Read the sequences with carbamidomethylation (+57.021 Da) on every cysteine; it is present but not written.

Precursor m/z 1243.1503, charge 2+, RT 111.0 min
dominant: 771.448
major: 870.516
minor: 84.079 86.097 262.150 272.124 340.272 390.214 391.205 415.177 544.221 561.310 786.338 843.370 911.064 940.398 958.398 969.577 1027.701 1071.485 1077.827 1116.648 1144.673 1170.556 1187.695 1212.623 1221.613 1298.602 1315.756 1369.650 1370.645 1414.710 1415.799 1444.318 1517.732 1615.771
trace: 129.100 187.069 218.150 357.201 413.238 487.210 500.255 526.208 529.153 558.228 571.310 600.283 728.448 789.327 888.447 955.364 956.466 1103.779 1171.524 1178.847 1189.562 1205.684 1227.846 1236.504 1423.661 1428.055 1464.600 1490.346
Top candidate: DALDIEEGDLVQAFVVPIK[+43.0058]QSR - good
Modified residues: carbamylation on K19
Elemental formula: C109H177N29O37
Calculated monoisotopic mass: 2484.2860 Da
Intensity explained: 62%
Backbone bonds with an ion: 15 of 21
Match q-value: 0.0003
Protein's organism: Haloferax mediterranei
Measured neutral mass: 2484.286 Da
Explained peaks: L/I immonium at 86.097; b_2 at 187.069; y_2 at 262.150; y_3 at 390.214; internal ALDI at 413.238; b_4 at 415.177; y_4 at 561.310; y_6 at 771.448; b_7 at 786.338; b_8 at 843.370; y_7 at 870.516; b_9-H2O at 940.398; b_9 at 958.398; y_8 at 969.577; b_10 at 1071.485; y_9 at 1116.648; b_11 at 1170.556; y_10 at 1187.695; b_12 at 1298.602; y_11 at 1315.756; b_13 at 1369.650; b_13 iso1 at 1370.645; b_15 at 1615.771

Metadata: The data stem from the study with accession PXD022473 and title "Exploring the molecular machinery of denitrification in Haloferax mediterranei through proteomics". The sample material stems from Haloferax mediterranei ATCC 33500. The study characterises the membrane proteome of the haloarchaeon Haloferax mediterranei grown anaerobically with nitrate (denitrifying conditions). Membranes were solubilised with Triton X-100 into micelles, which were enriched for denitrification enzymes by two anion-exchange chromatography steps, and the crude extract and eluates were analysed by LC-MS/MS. Recorded for this sample: strain: R-4 (ATCC 33500); material: membrane fraction (detergent micelles); genotype: wild type; treatment: anaerobic with 50 mM nitrate (denitrifying); time: 6 days anaerobic incubation; medium: 20% salt water with 0.5% yeast extract; extract: Triton X-100 solubilised membrane proteins; method: reversed-phase peptide LC, positive ESI QTOF, Auto MS/MS. The digesting enzyme was trypsin. The fragmentation method was CID.